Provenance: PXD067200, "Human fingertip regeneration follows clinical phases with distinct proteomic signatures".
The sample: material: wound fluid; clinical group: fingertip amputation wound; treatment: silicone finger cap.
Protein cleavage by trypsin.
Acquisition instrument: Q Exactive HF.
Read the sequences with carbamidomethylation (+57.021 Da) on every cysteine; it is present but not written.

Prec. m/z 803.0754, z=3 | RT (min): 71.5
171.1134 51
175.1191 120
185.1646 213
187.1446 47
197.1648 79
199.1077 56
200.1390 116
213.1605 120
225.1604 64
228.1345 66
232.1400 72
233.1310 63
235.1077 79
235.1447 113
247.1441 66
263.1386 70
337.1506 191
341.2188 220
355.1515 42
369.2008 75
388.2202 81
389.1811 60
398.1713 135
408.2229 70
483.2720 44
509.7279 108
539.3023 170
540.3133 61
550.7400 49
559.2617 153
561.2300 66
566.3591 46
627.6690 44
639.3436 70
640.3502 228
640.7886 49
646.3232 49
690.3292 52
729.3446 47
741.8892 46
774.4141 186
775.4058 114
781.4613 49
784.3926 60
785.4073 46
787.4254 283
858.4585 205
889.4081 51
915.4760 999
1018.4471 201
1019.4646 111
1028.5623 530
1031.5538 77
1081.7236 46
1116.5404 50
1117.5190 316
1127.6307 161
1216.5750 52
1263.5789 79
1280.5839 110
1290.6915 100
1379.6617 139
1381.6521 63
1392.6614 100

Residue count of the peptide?
21 residues.

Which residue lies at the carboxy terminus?
Arginine, R.

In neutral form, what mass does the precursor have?
2406.204 Da, where the mass equals 3 times (m/z − 1.00728).

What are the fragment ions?
y1 +R = 175.1191 | y2 +G = 232.1400 | y3 +H = 369.2008 | y5 +GL = 539.3023 | y6 +T = 640.3502 | y7 +F = 787.4254 | y8 +A = 858.4585 | y9 +G = 915.4760 | y10 +L = 1028.5623 | y11 +V = 1127.6307 | y12 +Y = 1290.6915 | b3 +M[Oxidation]LQ = 389.1811 | b5 +KE = 646.3232 | b7 +EN = 889.4081 | b8 +E = 1018.4471 | b8(2+) = 509.7279 | b9 +V = 1117.5190 | b9(2+) = 559.2617 | b10 +Y = 1280.5839 | b10(2+) = 640.7886 | b11 +V = 1379.6617 | b11(2+) = 690.3292 | b10-CH4SO = 1216.5750 | a2 = 233.1310 | internal LG = 171.1134 | internal VL-CO = 185.1646 | internal VL = 213.1605 | internal VY-CO = 235.1447 | internal VY = 263.1386 | internal VLGA = 341.2188

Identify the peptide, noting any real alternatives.
M[Oxidation]LQKEENEVYVLGAFTGLHGR - 0.99

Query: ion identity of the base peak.
That's y9 at m/z 915.4760, in other words the last 9 residues (GAFTGLHGR), charge 1+.

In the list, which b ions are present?
b3, b5, b7, b8, b9, b10 and b11.

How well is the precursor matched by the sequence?
Error +1.7 ppm vs. calculated m/z 803.0740.

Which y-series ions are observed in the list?
y1, y2, y3, y5, y6, y7, y8, y9, y10, y11 and y12.